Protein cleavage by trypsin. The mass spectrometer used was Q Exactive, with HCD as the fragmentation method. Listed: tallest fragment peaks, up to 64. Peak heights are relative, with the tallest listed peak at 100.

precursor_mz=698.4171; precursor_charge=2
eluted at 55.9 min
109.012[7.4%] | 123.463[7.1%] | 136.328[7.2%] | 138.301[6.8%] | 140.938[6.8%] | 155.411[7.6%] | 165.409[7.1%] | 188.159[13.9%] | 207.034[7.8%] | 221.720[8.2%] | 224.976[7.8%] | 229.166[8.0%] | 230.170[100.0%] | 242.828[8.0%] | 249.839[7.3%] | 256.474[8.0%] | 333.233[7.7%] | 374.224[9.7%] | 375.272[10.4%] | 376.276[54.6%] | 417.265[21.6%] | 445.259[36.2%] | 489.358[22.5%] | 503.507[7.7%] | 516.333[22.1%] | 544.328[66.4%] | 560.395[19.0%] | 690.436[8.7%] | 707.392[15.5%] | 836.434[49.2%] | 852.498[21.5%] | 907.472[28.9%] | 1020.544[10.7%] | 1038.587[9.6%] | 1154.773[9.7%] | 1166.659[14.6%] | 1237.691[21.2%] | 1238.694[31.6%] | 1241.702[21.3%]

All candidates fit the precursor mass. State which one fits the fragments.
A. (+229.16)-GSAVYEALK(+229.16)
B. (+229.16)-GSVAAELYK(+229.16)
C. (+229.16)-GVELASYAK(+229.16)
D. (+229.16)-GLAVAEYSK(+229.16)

Answer A: (+229.16)-GSAVYEALK(+229.16). The number of matched b and y ions is 11 for A, 5 for B, 2 for C and 2 for D.

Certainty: almost certain
Assignments:
* 376.276 = y1 +K(+229.16)
* 489.358 = y2 +L
* 560.395 = y3 +A
* 852.498 = y5 +YE
* 374.224 = b2 +(+229.16)-GS
* 445.259 = b3 +A
* 544.328 = b4 +V
* 707.392 = b5 +Y
* 836.434 = b6 +E
* 907.472 = b7 +A
* 1020.544 = b8 +L
* 417.265 = a3
* 516.333 = a4
* 230.170 = whole tag